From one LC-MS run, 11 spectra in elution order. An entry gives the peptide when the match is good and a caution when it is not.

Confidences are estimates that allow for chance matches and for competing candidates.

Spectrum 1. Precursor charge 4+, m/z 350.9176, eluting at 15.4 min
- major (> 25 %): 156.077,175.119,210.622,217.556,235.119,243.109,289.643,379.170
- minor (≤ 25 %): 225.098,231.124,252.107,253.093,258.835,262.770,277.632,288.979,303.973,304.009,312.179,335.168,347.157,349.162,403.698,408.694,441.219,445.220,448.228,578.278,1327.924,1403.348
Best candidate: PHNVM[+15.9949]IDHEHR
ID confidence: 0.99
Also possible: none in contention
Protein match: Casein kinase II subunit alpha (CSNK2A1, P68399)
Labelled peaks:
175.119 y1
235.119 b2
289.643 y4 2+
312.179 y2
347.157 y5 2+
349.162 b3
403.698 y6 2+
441.219 y3
448.228 b4
578.278 y4

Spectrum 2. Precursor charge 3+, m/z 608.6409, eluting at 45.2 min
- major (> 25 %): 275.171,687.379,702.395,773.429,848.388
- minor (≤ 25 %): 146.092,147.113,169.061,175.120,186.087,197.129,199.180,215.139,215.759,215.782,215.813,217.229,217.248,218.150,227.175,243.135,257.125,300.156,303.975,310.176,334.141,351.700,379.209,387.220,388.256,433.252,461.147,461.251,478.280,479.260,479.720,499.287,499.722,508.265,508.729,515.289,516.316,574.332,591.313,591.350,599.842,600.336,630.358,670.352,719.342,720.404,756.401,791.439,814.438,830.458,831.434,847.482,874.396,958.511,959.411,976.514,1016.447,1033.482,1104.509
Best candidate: EIVHLQAGQC[+57.0215]GN[+0.9840]QIGAK
ID confidence: 0.40
Also possible: EIVHIQAGQC[+57.0215]GN[+0.9840]QIGAK - 0.40; EIVHLQAGQ[+0.9840]C[+57.0215]GNQIGAK - 0.05
Labelled peaks (top candidate):
147.113 y1
186.087 int(GQ)
215.139 a2
218.150 y2
243.135 b2
257.125 int(QAG)
275.171 y3
351.700 b6-H2O 2+
379.209 int(HLQ)
387.220 b7-H2O 2+
388.256 y4
461.147 int(QC[+57.0215]GN[+0.9840])
461.251 b4-H2O
478.280 int(VHLQ)
479.260 b4
499.287 y5-NH3
508.729 y10-NH3 2+
516.316 y5
574.332 b5-H2O
702.395 b6-H2O
720.404 b6
773.429 b7-H2O
791.439 b7
830.458 b8-H2O
831.434 b8-NH3
848.388 y8
958.511 b9-H2O
976.514 b9
1016.447 y10-NH3
1033.482 y10
1104.509 y11

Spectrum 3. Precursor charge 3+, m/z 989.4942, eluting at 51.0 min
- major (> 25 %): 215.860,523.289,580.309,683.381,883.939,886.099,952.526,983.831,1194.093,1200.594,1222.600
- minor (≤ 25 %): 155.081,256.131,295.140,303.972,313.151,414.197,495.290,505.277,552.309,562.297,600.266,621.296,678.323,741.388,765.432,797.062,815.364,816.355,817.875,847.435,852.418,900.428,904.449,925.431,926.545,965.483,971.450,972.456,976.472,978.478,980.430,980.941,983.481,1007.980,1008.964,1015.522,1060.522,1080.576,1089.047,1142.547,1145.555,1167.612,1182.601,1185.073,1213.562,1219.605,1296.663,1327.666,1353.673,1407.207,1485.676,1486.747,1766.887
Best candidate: GPTGPIGPP[+15.9949]GPAGQP[+15.9949]GDKGESGAP[+15.9949]GVP[+15.9949]GIAGPR
ID confidence: 0.60
Also possible: PGTGPIGPP[+15.9949]GPAGQP[+15.9949]GDKGESGAP[+15.9949]GVP[+15.9949]GIAGPR - 0.10
The order of two neighbouring residues is in doubt.
Labelled peaks (top candidate):
155.081 b2
256.131 b3
295.140 b4-H2O
313.151 b4
414.197 int(P[+15.9949]GDK)
495.290 a6
505.277 b6-H2O
523.289 b6
562.297 b7-H2O
580.309 b7
600.266 int(P[+15.9949]GDKGE)
683.381 y7
741.388 y16 2+
765.432 y8-NH3
847.435 b10
883.939 y19 2+
900.428 b20 2+
904.449 y30 3+
952.526 y10
972.456 b22 2+
976.472 y21 2+
983.481 precursor-H2O 3+
983.831 precursor-NH3 3+
1007.980 b23 2+
1015.522 b12
1060.522 y23 2+
1080.576 y12
1089.047 y24 2+
1142.547 b26 2+
1145.555 y25 2+
1167.612 y13
1182.601 b14-H2O
1185.073 y26-H2O 2+
1194.093 y26 2+
1200.594 b14
1222.600 y27 2+
1296.663 y14
1327.666 y29 2+
1353.673 y15
1485.676 b17
1766.887 y19

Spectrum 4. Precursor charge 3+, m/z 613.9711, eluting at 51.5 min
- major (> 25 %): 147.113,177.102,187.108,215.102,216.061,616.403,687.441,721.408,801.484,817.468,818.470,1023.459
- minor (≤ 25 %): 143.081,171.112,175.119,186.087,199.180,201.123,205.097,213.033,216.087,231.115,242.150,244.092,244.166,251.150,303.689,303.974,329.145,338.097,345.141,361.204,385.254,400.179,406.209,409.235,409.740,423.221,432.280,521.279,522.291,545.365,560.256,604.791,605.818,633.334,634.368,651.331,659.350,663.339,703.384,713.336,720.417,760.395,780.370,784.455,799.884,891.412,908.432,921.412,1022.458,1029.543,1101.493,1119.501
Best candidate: LHVGNISPTC[+57.0215]TN[+0.9840]QELR
ID confidence: 0.40
Also possible: LHVGNISPTC[+57.0215]TNQ[+0.9840]ELR - 0.20
Localization is not certain.
Labelled peaks (top candidate):
175.119 y1
251.150 b2
361.204 b7 2+
521.279 b5
560.256 y9 2+
634.368 b6
703.384 b7-H2O
721.408 b7
921.412 y7
1022.458 y8
1101.493 y9-H2O
1119.501 y9

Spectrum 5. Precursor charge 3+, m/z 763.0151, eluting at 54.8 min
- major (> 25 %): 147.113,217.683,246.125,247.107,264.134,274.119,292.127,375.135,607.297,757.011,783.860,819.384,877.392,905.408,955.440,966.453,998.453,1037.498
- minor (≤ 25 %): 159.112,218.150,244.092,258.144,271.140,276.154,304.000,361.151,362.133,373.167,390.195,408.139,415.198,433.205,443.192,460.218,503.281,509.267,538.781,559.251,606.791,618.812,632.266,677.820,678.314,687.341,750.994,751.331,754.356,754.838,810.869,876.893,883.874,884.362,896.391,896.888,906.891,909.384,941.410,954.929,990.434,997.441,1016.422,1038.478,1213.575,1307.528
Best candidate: QYSVGDAPDYDRSQW[+15.9949]LNEK
ID confidence: 0.70
Also possible: none in contention
Labelled peaks:
147.113 y1
244.092 int(NE)
258.144 y2-H2O
264.134 a2
274.119 b2-H2O
276.154 y2
292.127 b2
361.151 b3-H2O
362.133 b3-NH3
373.167 y3-NH3
390.195 y3
460.218 b4-H2O
503.281 y4
538.781 y8 2+
559.251 int(W[+15.9949]LNE)
632.266 b6-H2O
677.820 y10 2+
687.341 y5-H2O
757.011 precursor-H2O 3+
783.860 y12 2+
810.869 y13-NH3 2+
819.384 y13 2+
876.893 y14 2+
883.874 b15-H2O 2+
884.362 b15-NH3 2+
896.391 y15-H2O 2+
896.888 y15-NH3 2+
905.408 y15 2+
954.929 y16 2+
997.441 b17-H2O 2+
998.453 y17 2+

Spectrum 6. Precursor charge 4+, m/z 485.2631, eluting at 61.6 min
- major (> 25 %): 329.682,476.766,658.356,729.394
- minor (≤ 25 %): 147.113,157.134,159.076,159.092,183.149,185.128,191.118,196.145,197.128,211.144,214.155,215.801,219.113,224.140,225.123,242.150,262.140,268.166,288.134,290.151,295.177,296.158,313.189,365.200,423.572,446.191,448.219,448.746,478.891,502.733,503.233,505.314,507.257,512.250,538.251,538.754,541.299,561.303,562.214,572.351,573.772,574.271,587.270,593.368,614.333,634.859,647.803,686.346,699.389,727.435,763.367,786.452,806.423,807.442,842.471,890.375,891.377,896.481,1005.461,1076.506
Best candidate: LRETNLDSLPLVDTHSK
ID confidence: 0.50
Also possible: none in contention
Labelled peaks:
147.113 y1
191.118 b3-H2O 2+
448.746 y8 2+
561.303 b10-H2O 2+
587.270 y5
614.333 b5
686.346 y6
896.481 y8

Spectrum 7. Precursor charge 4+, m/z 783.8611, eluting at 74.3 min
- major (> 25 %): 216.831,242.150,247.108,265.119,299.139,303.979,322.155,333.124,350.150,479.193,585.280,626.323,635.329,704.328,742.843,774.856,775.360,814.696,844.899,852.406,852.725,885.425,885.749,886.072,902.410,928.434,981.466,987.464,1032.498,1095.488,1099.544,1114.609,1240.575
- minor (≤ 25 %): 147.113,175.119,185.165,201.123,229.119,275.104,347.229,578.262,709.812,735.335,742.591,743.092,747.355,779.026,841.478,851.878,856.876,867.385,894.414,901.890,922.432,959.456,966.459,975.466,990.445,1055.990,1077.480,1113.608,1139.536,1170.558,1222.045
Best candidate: FW[+15.9949]EVISDEHGIDPTGTYHGDSDLQLER
ID confidence: 0.75
Also possible: none in contention
Labelled peaks:
175.119 y1
322.155 a2
350.150 b2
479.193 b3
578.262 b4
585.280 y10 2+
704.328 y19 3+
747.355 y20 3+
814.696 y22 3+
844.899 y15 2+
852.406 y23 3+
885.425 y24 3+
902.410 y16 2+
928.434 y25 3+
975.466 y8
987.464 y18 2+
1032.498 y9
1055.990 y19 2+

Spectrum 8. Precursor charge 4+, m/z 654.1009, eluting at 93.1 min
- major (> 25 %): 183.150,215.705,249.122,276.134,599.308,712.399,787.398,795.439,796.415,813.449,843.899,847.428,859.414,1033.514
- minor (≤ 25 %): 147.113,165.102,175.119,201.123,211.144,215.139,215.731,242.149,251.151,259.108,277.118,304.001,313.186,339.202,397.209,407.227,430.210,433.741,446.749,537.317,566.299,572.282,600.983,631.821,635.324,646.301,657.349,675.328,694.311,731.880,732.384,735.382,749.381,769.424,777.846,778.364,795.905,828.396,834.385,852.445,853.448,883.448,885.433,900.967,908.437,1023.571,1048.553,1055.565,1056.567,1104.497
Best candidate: DVRDILTPIQIEATYHLGHHVVS
ID confidence: 0.90
Also possible: none in contention
Protein match: Integrin subunit alpha 4 (ITGA4, F1MEF6) | Peptide ends: one end was not made by the enzyme
Labelled peaks:
339.202 int(PIQ)
407.227 b7 2+
446.749 b8-H2O 2+
566.299 y10-H2O 2+
599.308 b5
600.983 y16 3+
635.324 y6
675.328 y12 2+
712.399 b6
731.880 y13 2+
732.384 y13 2+ 13C
787.398 y14-NH3 2+
795.439 b7-H2O
795.905 y14 2+
796.415 b7-NH3
813.449 b7
852.445 y15 2+
900.967 y16 2+
1023.571 b9
1048.553 y9
1055.565 y19-H2O 2+

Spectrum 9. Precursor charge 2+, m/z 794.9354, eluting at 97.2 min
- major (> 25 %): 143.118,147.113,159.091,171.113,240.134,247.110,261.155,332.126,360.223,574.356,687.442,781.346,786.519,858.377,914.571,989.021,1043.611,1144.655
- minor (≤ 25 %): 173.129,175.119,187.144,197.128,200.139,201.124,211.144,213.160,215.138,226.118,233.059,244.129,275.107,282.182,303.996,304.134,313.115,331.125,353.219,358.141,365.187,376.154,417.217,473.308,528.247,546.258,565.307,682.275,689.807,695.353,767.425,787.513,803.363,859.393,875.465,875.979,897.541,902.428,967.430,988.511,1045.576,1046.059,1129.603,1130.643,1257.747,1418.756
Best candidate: no reliable match

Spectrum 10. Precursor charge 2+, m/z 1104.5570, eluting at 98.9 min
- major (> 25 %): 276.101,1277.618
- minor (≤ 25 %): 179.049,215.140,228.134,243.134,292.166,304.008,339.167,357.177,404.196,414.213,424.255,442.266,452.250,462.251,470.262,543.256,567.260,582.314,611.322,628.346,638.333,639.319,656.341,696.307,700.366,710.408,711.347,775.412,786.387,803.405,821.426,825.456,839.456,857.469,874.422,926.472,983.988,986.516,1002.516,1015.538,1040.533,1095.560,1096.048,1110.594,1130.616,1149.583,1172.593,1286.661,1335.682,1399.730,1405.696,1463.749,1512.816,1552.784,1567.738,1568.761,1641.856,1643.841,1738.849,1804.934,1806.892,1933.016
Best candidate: EINLWFKPEELIEYKPC[+57.0215]
ID confidence: 0.99
Also possible: none in contention
Protein match: Nucleoside diphosphate kinase B (NME2, Q3T0Q4) | Peptide ends: one end was not made by the enzyme
Labelled peaks:
179.049 y1
215.140 a2
228.134 int(IN)
243.134 b2
276.101 y2
292.166 int(YK)
339.167 b3-H2O
357.177 b3
404.196 y3
414.213 int(NLW)
442.266 a4
452.250 b4-H2O
462.251 int(WFK)
470.262 b4
567.260 y4
582.314 int(PEELI)
628.346 a5
638.333 b5-H2O
639.319 y10 2+
656.341 b5
696.307 y5
700.366 b11 2+
775.412 a6
786.387 b6-NH3
803.405 b6
821.426 b13 2+
926.472 y14 2+
1015.538 b16 2+
1095.560 precursor-H2O 2+
1096.048 precursor-NH3 2+
1277.618 y10
1286.661 b10
1399.730 b11
1405.696 y11
1512.816 b12
1552.784 y12
1641.856 b13
1738.849 y13
1804.934 b14
1933.016 b15

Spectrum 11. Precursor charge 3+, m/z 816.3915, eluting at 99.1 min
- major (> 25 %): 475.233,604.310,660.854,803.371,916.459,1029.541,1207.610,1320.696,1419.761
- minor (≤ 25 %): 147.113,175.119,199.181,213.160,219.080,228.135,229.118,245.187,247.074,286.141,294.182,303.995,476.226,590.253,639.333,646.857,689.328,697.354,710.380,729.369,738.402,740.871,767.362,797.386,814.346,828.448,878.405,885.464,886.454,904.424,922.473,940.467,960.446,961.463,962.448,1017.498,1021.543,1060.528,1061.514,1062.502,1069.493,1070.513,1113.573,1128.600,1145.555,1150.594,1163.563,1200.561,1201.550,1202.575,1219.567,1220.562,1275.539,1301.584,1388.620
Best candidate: DMEALRSTIQTMESDVYTEVK as its M+1 isotope
ID confidence: 0.99
Also possible: none in contention
Protein match: Cytoskeleton associated protein 4 (CKAP4, F1ME65)
Labelled peaks:
147.113 y1
219.080 a2
247.074 b2
639.333 y5
689.328 b12 2+
738.402 y6
803.371 b7
904.424 b8
940.467 y8
1017.498 b9
1069.493 y9
1145.555 b10
1200.561 y10
1301.584 y11

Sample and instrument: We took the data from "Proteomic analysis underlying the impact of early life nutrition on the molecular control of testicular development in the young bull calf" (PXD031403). Organism(s): Bos taurus. Holstein bull calves were fed a high or moderate plane of nutrition for the first 12 weeks of life. Testes parenchyma proteomes were compared to see how early life nutrition affects testicular development. Conditions of this sample: material: testes parenchyma. Digestion protease: trypsin. Instrument: Q Exactive, HCD.